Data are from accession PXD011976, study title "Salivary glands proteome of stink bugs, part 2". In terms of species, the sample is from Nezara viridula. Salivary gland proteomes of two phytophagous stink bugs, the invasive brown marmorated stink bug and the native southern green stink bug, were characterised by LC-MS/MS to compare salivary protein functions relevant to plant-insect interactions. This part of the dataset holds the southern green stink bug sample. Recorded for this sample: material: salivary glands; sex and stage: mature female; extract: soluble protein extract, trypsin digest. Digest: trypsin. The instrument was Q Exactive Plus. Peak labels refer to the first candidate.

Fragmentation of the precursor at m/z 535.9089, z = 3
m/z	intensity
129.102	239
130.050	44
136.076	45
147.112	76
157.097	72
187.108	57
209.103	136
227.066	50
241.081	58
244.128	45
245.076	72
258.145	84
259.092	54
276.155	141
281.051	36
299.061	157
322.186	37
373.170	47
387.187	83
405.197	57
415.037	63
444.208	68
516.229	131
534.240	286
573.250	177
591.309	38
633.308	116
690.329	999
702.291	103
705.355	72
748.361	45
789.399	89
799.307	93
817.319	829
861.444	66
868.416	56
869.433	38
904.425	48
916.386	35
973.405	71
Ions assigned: 147.11 (y1 +K); 276.16 (y2 +E); 405.20 (y3 +E); 534.24 (y4 +E); 633.31 (y5 +V); 690.33 (y6 +G); 789.40 (y7 +V); 904.43 (y8 +D); 244.13 (b2 +KD); 373.17 (b3 +E); 444.21 (b4 +A); 573.25 (b5 +E); 702.29 (b6 +E); 817.32 (b7 +D); 916.39 (b8 +V); 973.41 (b9 +G); 129.10 (y1-H2O); 258.15 (y2-H2O); 387.19 (y3-H2O); 516.23 (y4-H2O); 799.31 (b7-H2O); 157.10 (VG internal); 227.07 (DE-H2O internal); 241.08 (EE-H2O internal); 245.08 (DE internal); 259.09 (EE internal)
Likeliest peptide: KDEAEEDVGVEEEK (confidence 99%)
Bond coverage: 12 of 13; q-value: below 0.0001; From protein: Heat shock protein 83 (NEZAVI_LOCUS5334, A0A9P0H114); Residues: 297-310; Protein's organism: Nezara viridula; Precursor neutral mass: 1604.705 Da; Order not shown by the fragments: K1-D2